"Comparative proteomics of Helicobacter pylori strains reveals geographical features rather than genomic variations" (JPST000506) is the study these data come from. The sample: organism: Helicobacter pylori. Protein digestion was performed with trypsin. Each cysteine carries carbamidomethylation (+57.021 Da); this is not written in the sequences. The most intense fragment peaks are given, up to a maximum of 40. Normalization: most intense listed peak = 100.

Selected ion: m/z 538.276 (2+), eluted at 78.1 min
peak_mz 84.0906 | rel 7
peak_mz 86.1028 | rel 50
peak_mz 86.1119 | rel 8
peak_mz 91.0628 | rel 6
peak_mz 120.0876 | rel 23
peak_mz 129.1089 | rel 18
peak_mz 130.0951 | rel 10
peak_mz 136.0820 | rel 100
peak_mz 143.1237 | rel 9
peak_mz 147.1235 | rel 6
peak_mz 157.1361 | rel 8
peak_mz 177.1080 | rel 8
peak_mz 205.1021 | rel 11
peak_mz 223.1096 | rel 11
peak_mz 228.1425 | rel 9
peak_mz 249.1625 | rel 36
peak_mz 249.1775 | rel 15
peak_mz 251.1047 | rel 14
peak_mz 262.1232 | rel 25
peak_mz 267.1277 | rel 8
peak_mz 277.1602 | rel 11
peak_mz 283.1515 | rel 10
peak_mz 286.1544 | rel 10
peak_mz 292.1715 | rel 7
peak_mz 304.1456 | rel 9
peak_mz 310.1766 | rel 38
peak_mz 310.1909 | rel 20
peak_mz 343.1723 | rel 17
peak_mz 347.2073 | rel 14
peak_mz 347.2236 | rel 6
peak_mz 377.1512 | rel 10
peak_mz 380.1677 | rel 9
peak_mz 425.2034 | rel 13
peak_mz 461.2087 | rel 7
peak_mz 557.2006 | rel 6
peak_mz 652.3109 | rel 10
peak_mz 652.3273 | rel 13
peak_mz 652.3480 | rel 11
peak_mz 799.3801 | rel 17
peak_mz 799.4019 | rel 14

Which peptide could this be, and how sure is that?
{"LYFGGIDYK": "99%"}

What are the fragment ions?
310.1766 -> y2 +YK, 425.2034 -> y3 +D, 652.3273 -> y6 +GGI, 799.4019 -> y7 +F, 277.1602 -> b2 +LY, 292.1715 -> y2-H2O, 249.1625 -> a2

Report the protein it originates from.
IS701 family transposase (BIZ48_03930, A0A1Q9J9N5, Helicobacter pylori), residues 215 to 223; the same sequence is also encoded elsewhere (other genes: 36).

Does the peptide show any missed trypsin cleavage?
Missed cleavages: none.

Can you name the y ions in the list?
y2, y3, y6 and y7.

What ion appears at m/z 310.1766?
At m/z 310.1766: y2, corresponding to the last 2 residues (YK), charge 1+.